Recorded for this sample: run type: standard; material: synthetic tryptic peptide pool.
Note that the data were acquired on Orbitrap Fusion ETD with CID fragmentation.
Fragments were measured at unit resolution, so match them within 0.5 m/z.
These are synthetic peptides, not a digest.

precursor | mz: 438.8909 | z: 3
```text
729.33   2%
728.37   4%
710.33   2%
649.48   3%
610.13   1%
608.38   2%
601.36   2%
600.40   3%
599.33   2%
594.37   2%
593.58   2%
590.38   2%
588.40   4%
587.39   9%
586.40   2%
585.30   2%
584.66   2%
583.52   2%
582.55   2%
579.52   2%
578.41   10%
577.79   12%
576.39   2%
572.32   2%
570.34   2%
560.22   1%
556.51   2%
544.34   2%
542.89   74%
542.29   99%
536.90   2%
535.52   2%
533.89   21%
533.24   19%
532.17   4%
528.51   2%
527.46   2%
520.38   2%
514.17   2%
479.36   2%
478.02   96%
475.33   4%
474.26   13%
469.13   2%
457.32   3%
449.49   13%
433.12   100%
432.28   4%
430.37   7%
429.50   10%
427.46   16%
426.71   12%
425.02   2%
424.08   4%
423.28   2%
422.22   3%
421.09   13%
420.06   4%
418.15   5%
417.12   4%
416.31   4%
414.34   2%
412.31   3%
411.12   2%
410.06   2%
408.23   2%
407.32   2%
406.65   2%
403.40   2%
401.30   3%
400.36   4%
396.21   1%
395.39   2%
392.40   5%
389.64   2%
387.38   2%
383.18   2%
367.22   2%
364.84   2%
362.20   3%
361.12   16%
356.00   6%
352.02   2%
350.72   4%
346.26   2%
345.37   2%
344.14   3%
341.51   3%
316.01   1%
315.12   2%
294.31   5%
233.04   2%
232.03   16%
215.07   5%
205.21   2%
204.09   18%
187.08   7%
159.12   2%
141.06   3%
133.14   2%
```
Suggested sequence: C[+57.0215]AEGGGPVLGRNK (secure)
Elemental formula: C53H91N19O18S; Error: -0.1 ppm; Matched intensity: 56%; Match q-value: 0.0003; Peptide ends: one end was not made by the enzyme; Order not fixed by the main ion series: P7-V8, G10-K13
Peak assignments:
474.26	y4
587.39	y5 +L
449.49	y9²⁺
478.02	y10²⁺ +G
542.29	y11²⁺ +E
577.79	y12²⁺ +A
232.03	b2 +C[+57.0215]A
361.12	b3 +E
418.15	b4 +G
532.17	b6 +GG
728.37	b8 +PV
570.34	y5-NH3
710.33	b8-H2O
204.09	a2
421.09	y8²⁺ or b9²⁺
433.12	precursor-H2O³⁺
362.20	b3 M+1
475.33	y4 M+1
588.40	y5 M+1
729.33	b8 M+1